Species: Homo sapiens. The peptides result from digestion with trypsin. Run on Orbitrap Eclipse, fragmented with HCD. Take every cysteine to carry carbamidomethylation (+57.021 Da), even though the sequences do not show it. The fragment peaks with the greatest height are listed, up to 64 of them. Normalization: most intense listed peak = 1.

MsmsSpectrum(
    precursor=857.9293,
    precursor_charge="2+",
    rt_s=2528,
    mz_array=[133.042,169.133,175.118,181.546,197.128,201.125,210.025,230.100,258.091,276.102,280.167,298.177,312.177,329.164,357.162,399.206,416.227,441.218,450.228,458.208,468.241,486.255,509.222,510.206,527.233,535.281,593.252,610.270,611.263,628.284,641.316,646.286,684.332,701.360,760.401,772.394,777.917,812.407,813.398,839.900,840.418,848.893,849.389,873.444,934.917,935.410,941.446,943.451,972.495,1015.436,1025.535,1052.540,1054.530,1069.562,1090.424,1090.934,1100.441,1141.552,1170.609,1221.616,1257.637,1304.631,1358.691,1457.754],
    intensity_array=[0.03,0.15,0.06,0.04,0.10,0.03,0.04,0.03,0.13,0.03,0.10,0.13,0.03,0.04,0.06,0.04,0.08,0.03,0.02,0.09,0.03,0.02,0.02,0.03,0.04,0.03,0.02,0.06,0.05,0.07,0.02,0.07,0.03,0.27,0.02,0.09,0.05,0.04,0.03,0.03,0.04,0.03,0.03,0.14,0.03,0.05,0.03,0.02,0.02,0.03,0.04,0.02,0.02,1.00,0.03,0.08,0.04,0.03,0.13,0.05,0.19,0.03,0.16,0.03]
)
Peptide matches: {"CPVTSTPVTAPSTPSGR": "99%"}
Modified residues: only the fixed ones | Calculated mass: 1713.8356 Da | Error: +4.9 ppm | Share of listed intensity explained: 75% | From protein: Mucin-5AC (MUC5AC, P98088) | Organism: Homo sapiens | Residues whose order the peaks leave open: P11-T13, P14-G16
Explained peaks: 133.042 a1, 169.133 internal PV-CO, 175.118 y1, 197.128 internal PV, 201.125 internal VT, 258.091 b2, 280.167 internal PVT-H2O, 298.177 internal PVT, 329.164 a3, 357.162 b3, 399.206 y4-NH3, 416.227 y4, 458.208 b4, 486.255 internal PVTST, 527.233 b5-H2O, 535.281 y11^2, 628.284 b6-H2O, 646.286 b6, 684.332 y7-NH3, 701.360 y7, 772.394 y8, 777.917 y16^2, 873.444 y9, 943.451 b9, 972.495 y10, 1052.540 y11-NH3, 1069.562 y11, 1170.609 y12, 1257.637 y13, 1358.691 y14, 1457.754 y15